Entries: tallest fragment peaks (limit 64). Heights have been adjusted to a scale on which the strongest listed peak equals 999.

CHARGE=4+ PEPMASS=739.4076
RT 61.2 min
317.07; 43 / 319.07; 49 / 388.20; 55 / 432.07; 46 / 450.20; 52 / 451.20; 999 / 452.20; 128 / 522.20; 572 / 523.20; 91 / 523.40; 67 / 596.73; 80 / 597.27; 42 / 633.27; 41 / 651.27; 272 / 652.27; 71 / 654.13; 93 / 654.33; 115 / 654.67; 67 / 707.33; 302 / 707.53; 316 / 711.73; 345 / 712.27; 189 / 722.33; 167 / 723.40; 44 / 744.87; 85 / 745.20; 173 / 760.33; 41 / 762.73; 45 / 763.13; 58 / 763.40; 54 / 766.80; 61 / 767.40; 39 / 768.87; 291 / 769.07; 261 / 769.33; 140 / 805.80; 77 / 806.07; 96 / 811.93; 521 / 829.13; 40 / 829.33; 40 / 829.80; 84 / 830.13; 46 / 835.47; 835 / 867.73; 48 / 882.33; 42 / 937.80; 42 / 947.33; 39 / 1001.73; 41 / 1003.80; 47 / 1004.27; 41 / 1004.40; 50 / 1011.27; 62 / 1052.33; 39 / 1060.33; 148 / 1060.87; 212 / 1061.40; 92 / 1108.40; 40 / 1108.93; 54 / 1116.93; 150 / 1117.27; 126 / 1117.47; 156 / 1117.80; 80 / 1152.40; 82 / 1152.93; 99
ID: NGFIQSLK(+304.21)DDPSQSANLLAEAK(+304.21)
Chance of being right: 99%
PTMs: a TMTpro tag on K8 and a TMTpro tag on K22
Chemical formula: C117[13C]14H214N30[15N]4O42
Mass error: +0.2 ppm
Share of listed intensity explained: 49%
Source protein: Immunoglobulin G-binding protein A (spa, P38507)
Species: Staphylococcus aureus
Residues whose order the peaks leave open: N1-F3, Q5-K8, P11-L17
Interpreted peaks:
317.07; 43 <?> / 319.07; 49 <b3> / 388.20; 55 <?> / 432.07; 46 <b4> / 450.20; 52 <?> / 451.20; 999 <y1> / 452.20; 128 <y1 13C> / 522.20; 572 <y2> / 523.20; 91 <y2 13C> / 523.40; 67 <?> / 596.73; 80 <b8(2+)> / 597.27; 42 <?> / 633.27; 41 <y3-18> / 651.27; 272 <y3> / 652.27; 71 <y3 13C> / 654.13; 93 <?> / 654.33; 115 <b9(2+)> / 654.67; 67 <?> / 707.33; 302 <?> / 707.53; 316 <?> / 711.73; 345 <b10(2+)> / 712.27; 189 <?> / 722.33; 167 <y4> / 723.40; 44 <y4 13C> / 744.87; 85 <?> / 745.20; 173 <?> / 760.33; 41 <?> / 762.73; 45 <?> / 763.13; 58 <?> / 763.40; 54 <?> / 766.80; 61 <y12(2+)> / 767.40; 39 <?> / 768.87; 291 <?> / 769.07; 261 <?> / 769.33; 140 <?> / 805.80; 77 <?> / 806.07; 96 <?> / 811.93; 521 <?> / 829.13; 40 <?> / 829.33; 40 <?> / 829.80; 84 <?> / 830.13; 46 <?> / 835.47; 835 <y5> / 867.73; 48 <?> / 882.33; 42 <?> / 937.80; 42 <?> / 947.33; 39 <?> / 1001.73; 41 <?> / 1003.80; 47 <?> / 1004.27; 41 <?> / 1004.40; 50 <?> / 1011.27; 62 <?> / 1052.33; 39 <?> / 1060.33; 148 <?> / 1060.87; 212 <b17(2+)> / 1061.40; 92 <?> / 1108.40; 40 <?> / 1108.93; 54 <?> / 1116.93; 150 <?> / 1117.27; 126 <?> / 1117.47; 156 <b18(2+)> / 1117.80; 80 <?> / 1152.40; 82 <?> / 1152.93; 99 <b19(2+)>

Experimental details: The sample was sourced from Homo sapiens. Sample conditions: material: pluripotent stem cell chromatin; extract: anti-PCGF3+5 chromatin immunoprecipitation (RIME). Proteins were cut into peptides with trypsin. Instrument used: Orbitrap Fusion Lumos. Fragmentation used: CID. Expect fragment mass errors of up to 0.5 m/z.